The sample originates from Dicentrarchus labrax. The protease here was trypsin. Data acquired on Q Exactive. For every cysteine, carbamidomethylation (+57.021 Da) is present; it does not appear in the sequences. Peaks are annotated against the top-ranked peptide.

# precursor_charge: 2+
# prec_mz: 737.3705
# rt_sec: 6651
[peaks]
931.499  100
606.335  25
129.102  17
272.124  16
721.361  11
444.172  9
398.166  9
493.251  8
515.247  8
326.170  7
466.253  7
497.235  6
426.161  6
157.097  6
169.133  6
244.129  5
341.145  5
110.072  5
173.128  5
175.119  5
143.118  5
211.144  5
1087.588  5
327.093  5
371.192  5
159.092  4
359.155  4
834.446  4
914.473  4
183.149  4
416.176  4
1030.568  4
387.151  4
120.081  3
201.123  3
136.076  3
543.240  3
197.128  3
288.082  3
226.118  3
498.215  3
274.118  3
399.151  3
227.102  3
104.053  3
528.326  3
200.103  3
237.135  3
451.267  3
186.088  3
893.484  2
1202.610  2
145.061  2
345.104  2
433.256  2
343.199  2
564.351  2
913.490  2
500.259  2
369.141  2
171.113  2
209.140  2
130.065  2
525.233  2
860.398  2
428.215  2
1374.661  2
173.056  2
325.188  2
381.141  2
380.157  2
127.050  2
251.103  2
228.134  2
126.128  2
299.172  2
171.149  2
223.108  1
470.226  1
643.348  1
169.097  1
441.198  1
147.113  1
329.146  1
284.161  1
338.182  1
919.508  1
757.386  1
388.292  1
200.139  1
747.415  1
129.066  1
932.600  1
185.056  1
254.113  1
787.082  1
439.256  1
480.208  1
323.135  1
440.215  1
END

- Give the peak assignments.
  120.081 imm F, 129.102 a_2+, 143.118 int LG-CO, 145.061 int GD-CO, 157.097 b_2+, 169.133 int VP-CO, 171.113 int LG, 173.056 int GD, 175.119 y_1+, 183.149 int PL-CO, 197.128 int VP, 211.144 int PL, 244.129 a_3+, 254.113 b_3-H2O+, 272.124 b_3+, 288.082 int GDN[Deamidated], 326.170 int PLD, 345.104 int GDN[Deamidated]G, 359.155 a_4+, 369.141 b_4-H2O+, 387.151 b_4+, 416.176 a_5+, 426.161 b_5-H2O+, 439.256 int PLDL, 444.172 b_5+, 466.253 y_8++, 493.251 y_4+, 515.247 a_6+, 525.233 b_6-H2O+, 543.240 b_6+, 606.335 y_5+, 643.348 int PLDLGF, 721.361 y_6+, 834.446 y_7+, 913.490 y_8-H2O+, 914.473 y_8-NH3+, 931.499 y_8+, 1030.568 y_9+, 1087.588 y_10+, 1202.610 y_11+, 1374.661 y_13+

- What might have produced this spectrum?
  1. VGDN[Deamidated]GVPLDLGFNR [0.99]

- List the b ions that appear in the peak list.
  b2, b3, b4, b5 and b6.

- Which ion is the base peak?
  Peak at m/z 931.499, assigned y_8+: the last 8 residues (PLDLGFNR), charge 1+.

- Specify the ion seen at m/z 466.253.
  m/z 466.253 is assigned as y_8++, that is, the last 8 residues (PLDLGFNR), charge 2+.